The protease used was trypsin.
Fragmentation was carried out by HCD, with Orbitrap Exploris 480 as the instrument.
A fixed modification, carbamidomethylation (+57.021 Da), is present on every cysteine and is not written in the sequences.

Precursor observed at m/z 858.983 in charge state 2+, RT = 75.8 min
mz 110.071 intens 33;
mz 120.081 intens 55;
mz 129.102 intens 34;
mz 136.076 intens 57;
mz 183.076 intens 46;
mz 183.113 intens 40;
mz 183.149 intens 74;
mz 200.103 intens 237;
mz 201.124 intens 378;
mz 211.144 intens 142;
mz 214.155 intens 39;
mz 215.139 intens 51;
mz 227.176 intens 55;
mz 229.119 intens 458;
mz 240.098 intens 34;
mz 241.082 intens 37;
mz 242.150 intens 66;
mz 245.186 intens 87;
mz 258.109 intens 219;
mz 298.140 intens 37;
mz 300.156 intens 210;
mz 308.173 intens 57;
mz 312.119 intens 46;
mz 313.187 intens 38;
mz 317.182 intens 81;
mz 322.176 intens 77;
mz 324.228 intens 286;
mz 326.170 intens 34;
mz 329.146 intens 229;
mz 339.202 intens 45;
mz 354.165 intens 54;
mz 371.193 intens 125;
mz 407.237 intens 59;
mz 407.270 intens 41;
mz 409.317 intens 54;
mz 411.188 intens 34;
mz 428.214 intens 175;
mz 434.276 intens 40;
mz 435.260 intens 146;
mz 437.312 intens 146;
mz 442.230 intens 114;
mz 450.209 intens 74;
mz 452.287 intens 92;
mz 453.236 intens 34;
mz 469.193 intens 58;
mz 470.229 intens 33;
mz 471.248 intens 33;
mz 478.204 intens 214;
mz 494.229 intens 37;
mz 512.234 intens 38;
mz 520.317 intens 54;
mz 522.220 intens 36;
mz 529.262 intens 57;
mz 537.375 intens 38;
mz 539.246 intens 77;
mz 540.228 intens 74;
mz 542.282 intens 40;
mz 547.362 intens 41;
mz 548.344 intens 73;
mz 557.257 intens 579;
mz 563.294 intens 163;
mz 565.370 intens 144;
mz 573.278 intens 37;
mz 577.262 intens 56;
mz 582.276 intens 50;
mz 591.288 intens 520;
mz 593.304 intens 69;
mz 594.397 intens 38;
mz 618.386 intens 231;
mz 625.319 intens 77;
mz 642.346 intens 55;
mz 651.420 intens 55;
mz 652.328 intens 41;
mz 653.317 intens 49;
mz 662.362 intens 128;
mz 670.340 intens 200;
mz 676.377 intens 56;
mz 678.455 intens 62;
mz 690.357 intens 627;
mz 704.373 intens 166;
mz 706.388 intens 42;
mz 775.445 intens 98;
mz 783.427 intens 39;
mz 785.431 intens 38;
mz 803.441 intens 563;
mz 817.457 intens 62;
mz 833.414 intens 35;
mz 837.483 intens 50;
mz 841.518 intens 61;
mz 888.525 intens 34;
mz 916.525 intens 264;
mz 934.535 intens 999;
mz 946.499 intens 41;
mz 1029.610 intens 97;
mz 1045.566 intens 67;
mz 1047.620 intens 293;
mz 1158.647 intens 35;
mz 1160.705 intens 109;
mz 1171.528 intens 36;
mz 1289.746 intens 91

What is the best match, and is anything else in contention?
DLAQEILPGEGHLVLI
Estimated confidence: secure, 99%

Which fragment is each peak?
ion	m/z
imm H	110.071
a_2	201.124
y_2-H2O	227.176
b_2	229.119
y_2	245.186
b_3	300.156
int GHL	308.173
int LAQ	313.187
int ILP	324.228
int AQE	329.146
int QEI	371.193
b_4-NH3	411.188
b_4	428.214
int LAQE	442.230
int PGEGH	478.204
a_5	529.262
b_5-H2O	539.246
b_5-NH3	540.228
b_5	557.257
int PGEGHL	591.288
y_5	594.397
a_6	642.346
y_6	651.420
b_6-H2O	652.328
b_6-NH3	653.317
b_6	670.340
b_7	783.427
y_8	837.483
y_9-H2O	916.525
y_9	934.535
y_10-H2O	1029.610
y_10	1047.620
y_11	1160.705
y_12	1289.746

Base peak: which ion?
What appears at m/z 934.535 is y_9, namely the last 9 residues (PGEGHLVLI), charge 1+.